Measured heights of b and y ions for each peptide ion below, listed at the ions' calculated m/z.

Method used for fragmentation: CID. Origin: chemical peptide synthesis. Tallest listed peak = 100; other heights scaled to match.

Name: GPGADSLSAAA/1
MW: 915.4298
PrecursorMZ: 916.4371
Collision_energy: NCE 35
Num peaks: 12
283.140 2 b4
398.167 28 b5
432.245 2 y5
485.199 7 b6
519.277 5 y6
598.283 28 b7
634.304 1 y7
685.315 18 b8
705.341 1 y8
756.352 75 b9
827.389 100 b10
859.416 3 y10

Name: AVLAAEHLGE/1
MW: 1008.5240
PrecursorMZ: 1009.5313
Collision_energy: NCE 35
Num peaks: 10
426.271 1 b5
455.225 11 y4
555.314 5 b6
584.267 4 y5
655.305 6 y6
692.373 46 b7
726.342 6 y7
805.457 100 b8
839.426 7 y8
862.478 26 b9

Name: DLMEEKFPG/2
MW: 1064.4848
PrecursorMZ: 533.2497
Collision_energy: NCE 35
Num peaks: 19
173.092 33 y2
229.118 18 b2
289.153 2 y5++
320.160 8 y3
353.674 2 y6++
360.159 13 b3
373.673 3 b6++
419.194 47 y7++
447.207 8 b7++
448.255 22 y4
475.736 10 y8++
489.201 27 b4
495.734 90 b8++
577.298 23 y5
618.244 17 b5
706.341 47 y6
746.339 12 b6
837.381 32 y7
893.407 100 b7

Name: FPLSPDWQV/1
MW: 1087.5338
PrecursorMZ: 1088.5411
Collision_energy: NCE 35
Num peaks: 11
358.213 1 b3
432.224 5 y3
445.245 7 b4
542.297 2 b5
644.304 100 y5
657.324 35 b6
731.336 39 y6
843.404 36 b7
844.420 7 y7
941.473 16 y8
971.462 60 b8

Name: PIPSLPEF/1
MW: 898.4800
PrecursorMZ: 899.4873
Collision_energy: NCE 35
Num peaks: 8
392.182 34 y3
395.229 5 b4
505.266 6 y4
508.313 35 b5
605.366 2 b6
689.350 100 y6
734.408 5 b7
802.435 1 y7

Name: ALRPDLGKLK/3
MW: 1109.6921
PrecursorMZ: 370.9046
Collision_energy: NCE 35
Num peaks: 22
147.113 3 y1
171.118 3 b3++
185.128 7 b2
223.160 5 y4++
260.197 4 y2
277.158 6 b5++
279.702 100 y5++
333.700 10 b6++
341.230 7 b3
362.211 9 b7++
385.742 6 y7++
388.292 3 y3
445.313 48 y4
463.793 82 y8++
482.801 7 b9++
520.335 49 y9++
553.309 78 b5
558.397 5 y5
666.393 3 b6
673.424 2 y6
723.415 2 b7
770.477 1 y7

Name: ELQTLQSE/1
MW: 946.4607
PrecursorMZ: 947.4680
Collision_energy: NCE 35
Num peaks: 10
363.151 11 y3
371.193 15 b3
472.240 13 b4
476.235 8 y4
577.283 20 y5
585.324 100 b5
705.341 18 y6
713.383 81 b6
800.415 62 b7
818.425 2 y7

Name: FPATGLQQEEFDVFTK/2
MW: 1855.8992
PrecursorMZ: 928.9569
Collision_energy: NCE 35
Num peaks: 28
316.166 12 b3
395.229 71 y3
417.213 18 b4
474.235 12 b5
494.297 71 y4
587.319 29 b6
609.324 29 y5
635.801 6 y10++
715.377 35 b7
720.854 6 y12++
756.393 53 y6
771.378 35 y13++
806.896 29 y14++
843.436 24 b8
885.435 76 y7
972.479 24 b9
1014.478 59 y8
1101.521 41 b10
1142.536 76 y9
1248.589 12 b11
1270.595 94 y10
1363.616 100 b12
1383.679 35 y11
1440.701 100 y12
1462.685 59 b13
1541.748 47 y13
1609.753 18 b14
1612.785 35 y14

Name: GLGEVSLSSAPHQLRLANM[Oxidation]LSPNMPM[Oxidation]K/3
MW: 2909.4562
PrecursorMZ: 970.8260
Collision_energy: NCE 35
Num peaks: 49
357.177 5 b4
367.172 2 y6++
391.201 3 y3
410.688 3 y7++
456.245 6 b5
522.241 5 y4
540.748 3 y9++
543.277 5 b6
568.291 2 b12++
597.769 2 y10++
633.288 5 y11++
636.284 1 y5
656.361 7 b7
733.337 7 y6
743.393 6 b8
766.913 6 b15++
767.881 13 y13++
820.369 1 y7
823.455 6 b16++
824.423 14 y14++
830.425 3 b9
858.973 17 b17++
888.452 16 y15++
901.463 13 b10
915.995 10 b18++
933.453 7 y8
956.981 10 y16++
989.512 1 b19++
1005.508 88 y17++
1041.026 34 y18++
1046.054 2 b20++
1080.489 5 y9
1084.542 44 y19++
1089.570 2 b21++
1128.058 100 y20++
1135.574 5 b12
1138.097 6 b22++
1184.600 35 y21++
1194.532 10 y10
1228.116 98 y22++
1260.639 14 b24++
1263.633 8 b13
1265.569 6 y11
1277.651 28 y23++
1309.165 2 b25++
1370.683 8 y25++
1376.717 3 b14
1378.653 5 y12
1382.683 3 b26++

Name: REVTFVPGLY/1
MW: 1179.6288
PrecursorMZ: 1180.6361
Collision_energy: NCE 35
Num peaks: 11
385.219 4 b3
449.239 29 y4
486.267 9 b4
548.308 6 y5
633.336 51 b5
732.404 100 b6
796.424 1 y7
829.457 5 b7
886.478 45 b8
999.562 97 b9
1024.535 1 y9